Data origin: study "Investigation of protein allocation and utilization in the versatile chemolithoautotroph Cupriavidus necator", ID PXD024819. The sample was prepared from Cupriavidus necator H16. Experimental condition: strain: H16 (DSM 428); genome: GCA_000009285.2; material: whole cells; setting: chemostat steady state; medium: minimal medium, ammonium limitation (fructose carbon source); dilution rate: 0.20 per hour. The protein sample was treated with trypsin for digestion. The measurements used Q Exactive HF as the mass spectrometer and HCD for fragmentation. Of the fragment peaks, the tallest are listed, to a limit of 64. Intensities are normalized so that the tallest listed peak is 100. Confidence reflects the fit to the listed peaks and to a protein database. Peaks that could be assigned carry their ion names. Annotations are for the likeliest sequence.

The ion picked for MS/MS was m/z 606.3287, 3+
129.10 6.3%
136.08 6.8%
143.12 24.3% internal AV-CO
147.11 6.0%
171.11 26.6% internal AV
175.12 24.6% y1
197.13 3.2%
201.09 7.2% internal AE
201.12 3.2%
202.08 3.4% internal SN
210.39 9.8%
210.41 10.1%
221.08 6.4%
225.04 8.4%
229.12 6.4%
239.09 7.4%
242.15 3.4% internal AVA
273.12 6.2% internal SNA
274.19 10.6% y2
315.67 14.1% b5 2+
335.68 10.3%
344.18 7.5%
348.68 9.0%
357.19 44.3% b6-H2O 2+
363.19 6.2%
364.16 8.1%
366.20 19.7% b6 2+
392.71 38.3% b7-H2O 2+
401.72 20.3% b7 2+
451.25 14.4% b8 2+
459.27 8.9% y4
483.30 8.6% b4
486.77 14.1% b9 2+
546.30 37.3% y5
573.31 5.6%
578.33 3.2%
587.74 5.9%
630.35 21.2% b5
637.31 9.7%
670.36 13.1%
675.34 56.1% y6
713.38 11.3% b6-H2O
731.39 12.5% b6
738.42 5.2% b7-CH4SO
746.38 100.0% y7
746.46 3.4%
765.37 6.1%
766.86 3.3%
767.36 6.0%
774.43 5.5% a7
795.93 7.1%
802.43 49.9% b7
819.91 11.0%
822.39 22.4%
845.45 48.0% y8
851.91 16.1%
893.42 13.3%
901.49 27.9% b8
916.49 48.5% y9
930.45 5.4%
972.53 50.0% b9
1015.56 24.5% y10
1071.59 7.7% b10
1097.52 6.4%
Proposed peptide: RIVNM(ox)TAVAVAESNAVR
Assignment confidence: 0.99
PTMs: oxidation on M5 | Theoretical neutral mass: 1815.9625 Da | Matched intensity: 76% | Cleavages seen: 12 of 16 | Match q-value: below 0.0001 | From protein: Malic enzyme (NADP) (maeB, Q0KCX7) | Observed mass: 1815.964 Da